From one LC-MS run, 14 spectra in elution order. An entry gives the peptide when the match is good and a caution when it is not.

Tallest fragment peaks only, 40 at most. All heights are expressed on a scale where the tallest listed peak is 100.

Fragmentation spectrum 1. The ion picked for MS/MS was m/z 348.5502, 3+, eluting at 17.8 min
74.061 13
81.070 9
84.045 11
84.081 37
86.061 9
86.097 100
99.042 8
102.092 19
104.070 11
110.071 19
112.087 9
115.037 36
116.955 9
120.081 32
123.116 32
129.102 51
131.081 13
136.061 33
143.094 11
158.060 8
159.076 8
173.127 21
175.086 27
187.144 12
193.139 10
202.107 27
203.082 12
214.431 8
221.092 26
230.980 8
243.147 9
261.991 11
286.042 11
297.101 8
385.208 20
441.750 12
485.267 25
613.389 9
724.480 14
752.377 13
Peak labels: -
Peptide matches: no confident match
Measured neutral mass: 1042.629 Da

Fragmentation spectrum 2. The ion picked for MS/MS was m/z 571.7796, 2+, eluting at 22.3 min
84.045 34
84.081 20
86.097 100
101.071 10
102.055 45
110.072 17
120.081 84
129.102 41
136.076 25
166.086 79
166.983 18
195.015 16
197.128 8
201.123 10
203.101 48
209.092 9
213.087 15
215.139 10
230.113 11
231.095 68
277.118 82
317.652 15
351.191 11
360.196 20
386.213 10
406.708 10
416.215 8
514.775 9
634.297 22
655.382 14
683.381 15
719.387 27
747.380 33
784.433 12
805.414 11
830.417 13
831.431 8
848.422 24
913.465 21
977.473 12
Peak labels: 84.045: imm(E-H2O), 86.097: imm(L/I), 101.071: imm(Q), 102.055: imm(E), 120.081: imm(F), 166.086: y1, 197.128: TI-H2O internal, 203.101: TE-CO internal, 213.087: b2-NH3, 215.139: TI internal, 230.113: b2, 231.095: TE internal, 277.118: y2-H2O, 317.652: b5 2+, 386.213: b3, 634.297: b5, 683.381: b6-CH4SO, 719.387: a6, 747.380: b6, 784.433: b7-CH4SO, 830.417: b7-H2O, 831.431: b7-H2O iso1, 848.422: b7, 913.465: b8-CH4SO, 977.473: b8
Peptide matches:
1) TQRM[Oxidation]TITEF, confident, 99%
Calculated monoisotopic mass: 1141.5438 Da
Cleavages seen: 6 of 8
Organism: Homo sapiens
Measured neutral mass: 1141.545 Da

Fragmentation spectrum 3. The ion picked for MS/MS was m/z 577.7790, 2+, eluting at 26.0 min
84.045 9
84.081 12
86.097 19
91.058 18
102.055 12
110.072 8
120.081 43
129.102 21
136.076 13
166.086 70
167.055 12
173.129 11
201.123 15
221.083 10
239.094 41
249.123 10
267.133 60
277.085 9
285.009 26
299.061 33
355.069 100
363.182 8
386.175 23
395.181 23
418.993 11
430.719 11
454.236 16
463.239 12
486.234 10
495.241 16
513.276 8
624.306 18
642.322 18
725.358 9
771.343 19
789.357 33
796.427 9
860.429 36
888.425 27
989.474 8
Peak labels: 84.045: imm(E-H2O), 102.055: a1, 120.081: imm(F), 166.086: y1, 173.129: VT-CO internal, 201.123: VT internal, 249.123: y2-H2O, 267.133: y2, 277.085: EM[Oxidation] internal, 386.175: b6-H2O 2+, 395.181: b6 2+, 486.234: b8-H2O 2+, 495.241: b8 2+, 513.276: b4, 624.306: b5-H2O, 642.322: b5, 725.358: b6-CH4SO, 771.343: b6-H2O, 789.357: b6, 860.429: a7, 888.425: b7, 989.474: b8
Peptide matches:
1) EQRVEM[Oxidation]VTF, confident, 99%
Calculated monoisotopic mass: 1153.5438 Da
Cleavages seen: 5 of 8
Organism: Homo sapiens
Measured neutral mass: 1153.543 Da

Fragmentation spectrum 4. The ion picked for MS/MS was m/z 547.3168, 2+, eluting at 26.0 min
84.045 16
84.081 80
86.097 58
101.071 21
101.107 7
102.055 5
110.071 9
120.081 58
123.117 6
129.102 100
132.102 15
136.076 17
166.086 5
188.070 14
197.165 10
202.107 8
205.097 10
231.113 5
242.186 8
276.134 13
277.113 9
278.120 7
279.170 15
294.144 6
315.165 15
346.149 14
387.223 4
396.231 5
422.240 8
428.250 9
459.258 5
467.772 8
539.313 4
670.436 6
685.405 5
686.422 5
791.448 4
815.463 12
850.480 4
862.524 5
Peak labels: 84.045: imm(E-H2O), 84.081: imm(K-NH3), 86.097: imm(L/I), 101.071: imm(Q), 101.107: a1, 102.055: imm(E), 120.081: imm(F), 132.102: y1, 279.170: y2, 428.250: b4-NH3, 686.422: b6, 815.463: b7
Peptide matches:
1) KSKTLQEFL, fairly confident, 90%
Calculated monoisotopic mass: 1092.6179 Da
Cleavages seen: 3 of 8
Organism: Homo sapiens
Measured neutral mass: 1092.619 Da

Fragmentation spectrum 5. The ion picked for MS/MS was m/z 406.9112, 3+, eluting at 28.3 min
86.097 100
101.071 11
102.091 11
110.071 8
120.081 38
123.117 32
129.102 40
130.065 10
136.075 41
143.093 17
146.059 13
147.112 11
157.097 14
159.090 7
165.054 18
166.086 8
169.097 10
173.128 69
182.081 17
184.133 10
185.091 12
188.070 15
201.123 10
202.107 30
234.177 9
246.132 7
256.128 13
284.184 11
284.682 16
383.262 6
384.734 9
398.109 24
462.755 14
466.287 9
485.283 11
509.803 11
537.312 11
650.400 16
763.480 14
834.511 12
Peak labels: 86.097: imm(L/I), 120.081: imm(F), 129.102: y1-H2O, 147.112: y1, 157.097: SP-CO internal, 169.097: PA internal, 173.128: a2, 185.091: SP internal, 201.123: b2, 256.128: SPA internal, 466.287: y8 2+, 509.803: y9 2+, 537.312: y4, 650.400: y5, 763.480: y6, 834.511: y7
Peptide matches:
1) TVSPALISRFK, confident, 99%
Calculated monoisotopic mass: 1217.7132 Da
Cleavages seen: 7 of 10
Organism: Homo sapiens
Measured neutral mass: 1217.712 Da

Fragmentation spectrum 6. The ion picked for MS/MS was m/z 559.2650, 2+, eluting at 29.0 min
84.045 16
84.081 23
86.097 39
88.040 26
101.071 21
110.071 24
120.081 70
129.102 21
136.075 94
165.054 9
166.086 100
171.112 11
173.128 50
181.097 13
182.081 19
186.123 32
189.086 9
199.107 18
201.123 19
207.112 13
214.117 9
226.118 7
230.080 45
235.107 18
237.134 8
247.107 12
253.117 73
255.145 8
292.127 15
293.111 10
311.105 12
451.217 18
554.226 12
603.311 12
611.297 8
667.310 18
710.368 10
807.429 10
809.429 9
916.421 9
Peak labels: 84.081: imm(K-NH3), 86.097: imm(L/I), 88.040: imm(D), 120.081: imm(F), 136.075: imm(Y), 166.086: y1, 171.112: PT-CO internal, 181.097: PT-H2O internal, 189.086: TS internal, 199.107: PT internal, 235.107: y2-H2O, 247.107: b2-CH4SO, 253.117: y2, 311.105: b2, 451.217: y4, 554.226: b4, 603.311: b5-CH4SO, 667.310: b5, 807.429: y7
Peptide matches:
1) YM[Oxidation]KDLPTSF, confident, 99%
Calculated monoisotopic mass: 1116.5161 Da
Cleavages seen: 5 of 8
Organism: Homo sapiens
Measured neutral mass: 1116.515 Da

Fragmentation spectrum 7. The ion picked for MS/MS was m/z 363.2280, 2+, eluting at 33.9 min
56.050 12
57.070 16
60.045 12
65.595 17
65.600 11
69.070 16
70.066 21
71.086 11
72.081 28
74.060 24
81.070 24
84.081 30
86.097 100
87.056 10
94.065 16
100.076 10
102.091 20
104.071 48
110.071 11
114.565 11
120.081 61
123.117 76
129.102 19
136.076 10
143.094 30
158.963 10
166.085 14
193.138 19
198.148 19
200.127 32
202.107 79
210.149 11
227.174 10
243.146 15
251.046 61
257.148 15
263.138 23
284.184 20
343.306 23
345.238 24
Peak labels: -
Peptide matches: unidentified
Measured neutral mass: 724.441 Da

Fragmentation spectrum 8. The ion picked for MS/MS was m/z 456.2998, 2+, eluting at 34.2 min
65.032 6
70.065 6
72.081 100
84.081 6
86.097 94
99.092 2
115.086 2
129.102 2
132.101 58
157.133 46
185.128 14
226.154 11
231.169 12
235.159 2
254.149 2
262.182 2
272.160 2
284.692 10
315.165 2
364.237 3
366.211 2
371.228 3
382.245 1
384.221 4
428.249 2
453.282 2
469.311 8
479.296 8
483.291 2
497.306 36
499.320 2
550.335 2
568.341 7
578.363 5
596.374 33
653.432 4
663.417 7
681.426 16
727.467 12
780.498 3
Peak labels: 72.081: imm(V), 86.097: imm(L/I), 132.101: y1, 157.133: a2, 185.128: b2, 231.169: y2, 366.211: b4-H2O, 384.221: b4, 469.311: a5, 479.296: b5-H2O, 497.306: b5, 653.432: a7, 663.417: b7-H2O, 681.426: b7, 727.467: y7, 780.498: b8
Peptide matches:
1) LAAQILAVL, fairly confident, 85%
Calculated monoisotopic mass: 910.5852 Da
Cleavages seen: 5 of 8
Organism: Homo sapiens
Measured neutral mass: 910.585 Da

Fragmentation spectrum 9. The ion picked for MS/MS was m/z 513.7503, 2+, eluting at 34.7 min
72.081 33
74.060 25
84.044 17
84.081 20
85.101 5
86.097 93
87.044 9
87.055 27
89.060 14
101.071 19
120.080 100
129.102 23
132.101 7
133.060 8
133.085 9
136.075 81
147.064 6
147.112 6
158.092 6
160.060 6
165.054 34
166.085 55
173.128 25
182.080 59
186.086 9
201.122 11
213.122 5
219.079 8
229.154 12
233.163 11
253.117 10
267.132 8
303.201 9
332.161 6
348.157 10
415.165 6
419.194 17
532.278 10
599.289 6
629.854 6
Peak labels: 84.044: imm(Q-NH3), 86.097: imm(L/I), 87.055: imm(N), 101.071: imm(Q), 136.075: imm(Y), 173.128: a2, 182.080: y1, 201.122: b2, 253.117: y2, 332.161: LM[Oxidation]A internal, 348.157: b3, 419.194: b4, 532.278: b5
Peptide matches:
1) SLM[Oxidation]ALQNAY, confident, 99%
Calculated monoisotopic mass: 1025.4852 Da
Cleavages seen: 6 of 8
Organism: Homo sapiens
Measured neutral mass: 1025.486 Da

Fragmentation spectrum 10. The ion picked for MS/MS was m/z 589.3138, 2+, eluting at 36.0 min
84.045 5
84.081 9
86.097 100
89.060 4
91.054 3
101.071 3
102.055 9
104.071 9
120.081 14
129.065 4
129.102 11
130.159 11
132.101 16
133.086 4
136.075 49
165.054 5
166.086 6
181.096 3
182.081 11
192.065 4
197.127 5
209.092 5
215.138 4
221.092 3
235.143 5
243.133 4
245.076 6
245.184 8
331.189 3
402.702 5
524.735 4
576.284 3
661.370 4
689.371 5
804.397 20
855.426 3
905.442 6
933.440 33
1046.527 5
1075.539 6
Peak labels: 84.045: imm(E-H2O), 86.097: imm(L/I), 101.071: imm(Q), 102.055: imm(E), 132.101: y1, 136.075: imm(Y), 215.138: EL-CO internal, 243.133: EL internal, 245.076: DE internal, 245.184: y2, 402.702: b6 2+, 576.284: b4, 661.370: a5, 689.371: b5, 804.397: b6, 905.442: a7, 933.440: b7, 1046.527: b8
Peptide matches:
1) YQRQIDELL, fairly confident, 90%
Calculated monoisotopic mass: 1176.6139 Da
Cleavages seen: 5 of 8
Organism: Homo sapiens
Measured neutral mass: 1176.613 Da

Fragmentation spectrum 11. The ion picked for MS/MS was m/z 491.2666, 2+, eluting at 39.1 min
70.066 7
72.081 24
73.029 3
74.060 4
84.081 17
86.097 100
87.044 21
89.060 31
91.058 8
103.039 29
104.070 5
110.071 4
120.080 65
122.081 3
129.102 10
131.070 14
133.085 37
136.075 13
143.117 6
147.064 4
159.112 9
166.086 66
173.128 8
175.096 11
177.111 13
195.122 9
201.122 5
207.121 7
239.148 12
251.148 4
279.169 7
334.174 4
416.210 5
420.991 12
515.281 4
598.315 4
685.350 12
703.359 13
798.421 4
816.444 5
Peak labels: 72.081: imm(V), 74.060: imm(T), 84.081: imm(K-NH3), 86.097: imm(L/I), 120.080: imm(F), 166.086: y1, 173.128: VT-CO internal, 201.122: VT internal, 279.169: y2, 416.210: b4, 515.281: b5, 598.315: b6-H2O, 685.350: b7-H2O, 703.359: b7, 816.444: b8
Peptide matches:
1) KTADVTSLF, fairly confident, 95%
Calculated monoisotopic mass: 980.5179 Da
Cleavages seen: 4 of 8
Organism: Homo sapiens
Measured neutral mass: 980.519 Da

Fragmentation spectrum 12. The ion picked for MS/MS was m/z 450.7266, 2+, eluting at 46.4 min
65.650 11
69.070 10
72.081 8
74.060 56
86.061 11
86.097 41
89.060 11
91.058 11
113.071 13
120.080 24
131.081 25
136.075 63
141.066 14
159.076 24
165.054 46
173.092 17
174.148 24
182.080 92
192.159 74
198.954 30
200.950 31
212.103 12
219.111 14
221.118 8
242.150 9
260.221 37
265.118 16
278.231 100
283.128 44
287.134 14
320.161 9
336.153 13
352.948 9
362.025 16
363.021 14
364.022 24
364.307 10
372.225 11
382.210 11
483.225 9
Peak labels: 74.060: imm(T), 86.097: imm(L/I), 120.080: imm(F), 131.081: a2, 136.075: imm(Y), 141.066: b2-H2O, 159.076: b2, 182.080: y1, 212.103: b3-H2O, 242.150: AGI internal, 265.118: y2-H2O, 283.128: y2, 287.134: b4, 320.161: FAT internal, 336.153: y3-H2O, 382.210: b5-H2O, 483.225: y4-H2O
Peptide matches:
1) GTAGIFATY, fairly confident, 95%
Calculated monoisotopic mass: 899.4389 Da
Cleavages seen: 4 of 8
Organism: Homo sapiens
Measured neutral mass: 899.439 Da

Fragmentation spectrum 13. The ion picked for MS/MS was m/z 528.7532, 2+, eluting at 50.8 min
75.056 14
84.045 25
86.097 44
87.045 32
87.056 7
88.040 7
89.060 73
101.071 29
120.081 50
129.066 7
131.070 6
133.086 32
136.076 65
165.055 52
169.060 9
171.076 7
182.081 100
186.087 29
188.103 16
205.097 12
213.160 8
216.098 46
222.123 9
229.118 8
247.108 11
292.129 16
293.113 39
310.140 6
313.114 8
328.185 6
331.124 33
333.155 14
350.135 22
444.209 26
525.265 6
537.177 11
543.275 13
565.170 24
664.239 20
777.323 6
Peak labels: 84.045: imm(Q-NH3), 86.097: imm(L/I), 87.056: a1, 88.040: imm(D), 101.071: imm(Q), 120.081: imm(F), 136.076: imm(Y), 182.081: y1, 186.087: GQ internal, 188.103: a2, 205.097: FG internal, 213.160: LV internal, 216.098: b2, 229.118: DL internal, 292.129: y2-H2O, 293.113: y2-NH3, 310.140: y2, 313.114: b3-H2O, 328.185: DLV internal, 331.124: b3, 333.155: FGQ internal, 350.135: y3-NH3, 444.209: b4, 525.265: b5-H2O, 543.275: b5
Peptide matches:
1) NTDLVFGQY, confident, 98%
Calculated monoisotopic mass: 1055.4924 Da
Cleavages seen: 6 of 8
Organism: Homo sapiens
Measured neutral mass: 1055.492 Da

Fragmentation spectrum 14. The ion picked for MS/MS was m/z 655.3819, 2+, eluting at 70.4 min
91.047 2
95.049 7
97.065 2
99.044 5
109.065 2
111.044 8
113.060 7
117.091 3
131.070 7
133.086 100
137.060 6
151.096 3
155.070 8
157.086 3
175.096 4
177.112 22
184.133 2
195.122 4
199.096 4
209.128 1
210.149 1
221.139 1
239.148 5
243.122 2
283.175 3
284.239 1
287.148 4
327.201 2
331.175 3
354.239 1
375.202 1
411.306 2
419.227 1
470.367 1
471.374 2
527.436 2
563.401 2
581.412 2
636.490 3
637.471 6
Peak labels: -
Peptide matches: none found
Measured neutral mass: 1308.749 Da

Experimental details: Origin (species): Homo sapiens. Immunopeptidomes of renal cell carcinoma tumours from 13 patients were profiled to find tumour-specific HLA class I ligands and neoantigens. Patient exome sequencing gave personalised protein databases. Peptides were identified by database search and de novo sequencing, and each tumour's peptides were fractionated and run as a fraction series. Tissue pulverised and lysed; HLA class I complexes immunopurified with W6/32 antibody on Protein G; peptides eluted in 10% acetic acid; offline RP-HPLC into 11 pooled fractions; nano LC-MS/MS on Q Exactive, label-free. Experimental condition: material: kidney tumour tissue; clinical group: renal cell carcinoma; extract: HLA class I immunopeptides (W6/32 immunoprecipitation); fraction: 4. Enzyme: none (no digestion step). The mass spectrometer was Q Exactive HF.